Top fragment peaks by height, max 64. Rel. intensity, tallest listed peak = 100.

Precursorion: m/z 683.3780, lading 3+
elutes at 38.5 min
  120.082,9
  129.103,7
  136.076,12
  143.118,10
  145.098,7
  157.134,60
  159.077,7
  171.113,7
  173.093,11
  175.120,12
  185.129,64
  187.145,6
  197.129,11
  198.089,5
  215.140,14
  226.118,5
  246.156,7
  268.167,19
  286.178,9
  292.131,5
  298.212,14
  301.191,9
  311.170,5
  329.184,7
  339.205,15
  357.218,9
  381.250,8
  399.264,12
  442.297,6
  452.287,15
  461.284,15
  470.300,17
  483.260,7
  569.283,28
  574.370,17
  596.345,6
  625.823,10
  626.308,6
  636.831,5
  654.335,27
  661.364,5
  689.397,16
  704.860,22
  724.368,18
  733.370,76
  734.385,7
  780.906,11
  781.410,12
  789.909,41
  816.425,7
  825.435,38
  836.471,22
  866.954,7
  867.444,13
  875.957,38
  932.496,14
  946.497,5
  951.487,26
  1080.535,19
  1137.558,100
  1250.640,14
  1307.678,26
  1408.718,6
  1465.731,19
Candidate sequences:
1. ALITALGTGIGEDFDISKAR, 50%
2. ALITALGTGIGEDFDLSKAR, 50%
Neutral mass: 2047.112 Da
Labelled peaks under the best match:
mz,ion
120.082,F immonium
143.118,int(LG-CO)
145.098,int(TA-CO)
157.134,a2
159.077,int(GT)
171.113,int(LG)
173.093,int(TA)
175.120,y1
185.129,b2
187.145,int(IT-CO)
197.129,int(IT-H2O)
215.140,int(IT)
246.156,y2
268.167,int(ITA-H2O)
286.178,int(ITA)
298.212,b3
329.184,int(LGTG)
381.250,b4-H2O
399.264,b4
452.287,b5-H2O
461.284,y4
470.300,b5
569.283,y10(2+)
574.370,y5
625.823,y11(2+)
654.335,y12(2+)
689.397,y6
704.860,y13(2+)
724.368,y14-H2O(2+)
733.370,y14(2+)
780.906,y15-H2O(2+)
781.410,y15-NH3(2+)
789.909,y15(2+)
816.425,y16-H2O(2+)
825.435,y16(2+)
836.471,y7
866.954,y17-H2O(2+)
867.444,y17-NH3(2+)
875.957,y17(2+)
932.496,y18(2+)
951.487,y8
1080.535,y9
1137.558,y10
1250.640,y11
1307.678,y12
1408.718,y13
1465.731,y14

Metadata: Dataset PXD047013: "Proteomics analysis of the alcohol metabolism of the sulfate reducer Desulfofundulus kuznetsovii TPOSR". The sample was taken from Desulfofundulus sp. TPOSR. Sample details: strain: TPOSR (DSM 110707); genome: GCF_011393055.1; material: cells; treatment: lactate (20 mM) as electron donor; time: mid-exponential phase. The proteins had been digested by trypsin. Spectra were acquired by HCD fragmentation; the instrument was Orbitrap Exploris 480.